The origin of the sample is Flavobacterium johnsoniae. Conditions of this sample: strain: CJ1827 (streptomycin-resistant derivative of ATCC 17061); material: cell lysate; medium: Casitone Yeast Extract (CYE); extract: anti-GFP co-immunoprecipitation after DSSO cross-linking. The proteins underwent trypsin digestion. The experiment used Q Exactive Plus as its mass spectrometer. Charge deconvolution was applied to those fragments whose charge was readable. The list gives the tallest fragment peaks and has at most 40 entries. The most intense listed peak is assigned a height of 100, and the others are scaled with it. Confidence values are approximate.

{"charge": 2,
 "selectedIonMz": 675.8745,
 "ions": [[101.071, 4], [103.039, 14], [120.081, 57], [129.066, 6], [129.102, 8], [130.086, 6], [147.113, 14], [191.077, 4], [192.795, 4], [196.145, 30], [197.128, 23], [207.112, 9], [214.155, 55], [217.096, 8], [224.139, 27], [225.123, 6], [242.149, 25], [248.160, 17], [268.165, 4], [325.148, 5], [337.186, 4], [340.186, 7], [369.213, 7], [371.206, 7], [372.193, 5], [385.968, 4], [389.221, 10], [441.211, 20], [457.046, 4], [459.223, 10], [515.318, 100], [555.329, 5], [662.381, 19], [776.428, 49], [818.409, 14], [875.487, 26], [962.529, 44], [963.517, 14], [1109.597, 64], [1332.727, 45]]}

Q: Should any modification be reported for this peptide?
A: Negative.

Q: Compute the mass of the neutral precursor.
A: It comes to 1349.734 Da, via (m/z − 1.00728) × 2.

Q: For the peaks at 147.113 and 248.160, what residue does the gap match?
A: The distance between the peaks is 101.047, which fits the residue mass of threonine (T), 101.048.

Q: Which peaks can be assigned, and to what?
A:
- 147.113: y1
- 248.160: y2
- 515.318: y5
- 662.381: y6
- 776.428: y7
- 875.487: y8
- 962.529: y9
- 1109.597: y10
- 242.149: b2
- 389.221: b3
- 129.102: y1-H2O
- 130.086: y1-NH3
- 224.139: b2-H2O
- 225.123: b2-NH3
- 371.206: b3-H2O
- 372.193: b3-NH3
- 459.223: b4-NH3
- 101.071: a1
- 214.155: a2
- 268.165: internal PGL
- 369.213: internal PGLT
- 120.081: Imm-F

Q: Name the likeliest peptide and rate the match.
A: QLFSVNFPGLTK
P(correct): 0.99

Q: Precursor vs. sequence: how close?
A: The calculated m/z equals 675.8744; accordingly, the error equals +0.1 ppm.

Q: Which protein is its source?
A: Dipeptidyl aminopeptidase/acylaminoacyl peptidase (SAMN05444388_111135, A0A1M5THK4), residues 295 to 306.

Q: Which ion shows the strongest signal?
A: Identity of m/z 515.318: y5 - the last 5 residues (PGLTK), charge 1+.

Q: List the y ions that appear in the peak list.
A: y1, y2, y5, y6, y7, y8, y9 and y10.